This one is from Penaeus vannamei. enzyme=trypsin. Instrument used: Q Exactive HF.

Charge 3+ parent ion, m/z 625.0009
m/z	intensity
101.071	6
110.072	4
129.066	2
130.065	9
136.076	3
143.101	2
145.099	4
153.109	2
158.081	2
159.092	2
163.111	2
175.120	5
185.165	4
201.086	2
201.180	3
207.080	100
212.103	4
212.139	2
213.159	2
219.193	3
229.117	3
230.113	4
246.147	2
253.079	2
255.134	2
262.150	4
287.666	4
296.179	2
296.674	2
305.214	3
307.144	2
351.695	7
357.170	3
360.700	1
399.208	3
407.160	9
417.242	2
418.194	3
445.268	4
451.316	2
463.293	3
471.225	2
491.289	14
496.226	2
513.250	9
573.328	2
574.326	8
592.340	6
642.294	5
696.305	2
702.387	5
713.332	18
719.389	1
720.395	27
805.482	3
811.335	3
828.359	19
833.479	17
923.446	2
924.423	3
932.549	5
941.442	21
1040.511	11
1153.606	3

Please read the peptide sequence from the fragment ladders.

The neutral mass is 1871.981 Da for the 3+ precursor at m/z 625.0009.

From a start of water plus a proton (19.018), the y ions read from the C-terminal end:
y1 175.120: +156.102 = R
y2 262.150: +87.030 = S
y3 399.208: +137.058 = H
y4 513.250: +114.042 = N
y5 642.294: +129.044 = E
y6 713.332: +71.038 = A
y7 828.359: +115.027 = D
y8 941.442: +113.083 = L/I
y9 1040.511: +99.069 = V
y10 1153.606: +113.095 = L/I
From: last y ion; to: whole peptide (MH+); difference: 719.38 = residues left unassigned

b ions, from the N-terminus, starting at a proton (1.007):
b1 491.289: +490.282 = W with the terminal +304.21
b2 592.340: +101.051 = T
b3 720.395: +128.055 = Q
b4 833.479: +113.084 = L/I
b5 932.549: +99.070 = V

The peptide that matches is [iTRAQ8plex]-WTQLVLDAENHSR, with a calculated mass of 1871.980 Da. The mass differences alone cannot distinguish L from I.

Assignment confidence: 0.99
Fragment matches: 720.40 = b3 | 941.44 = y8 | 828.36 = y7 | 713.33 = y6 | 833.48 = b4 | 491.29 = b1 | 1040.51 = y9 | 513.25 = y4 | 574.33 = b2-H2O | 101.07 = imm. Q | 592.34 = b2 | 932.55 = b5 | 175.12 = y1 | 702.39 = b3-H2O | 642.29 = y5 | 110.07 = imm. H | 230.11 = int TQ | 262.15 = y2 | 185.17 = int LV-CO | 212.10 = int TQ-H2O | 1153.61 = y10 | 463.29 = a1 | 399.21 = y3 | 305.21 = cleaved tag | 805.48 = a4 | 924.42 = y8-NH3 | 229.12 = int LD | 357.17 = y6²⁺ | 811.34 = y7-NH3 | 159.09 = imm. W | 696.31 = y6-NH3 | 496.23 = y4-NH3 | 213.16 = int LV | 471.23 = y8²⁺ | 201.09 = int AE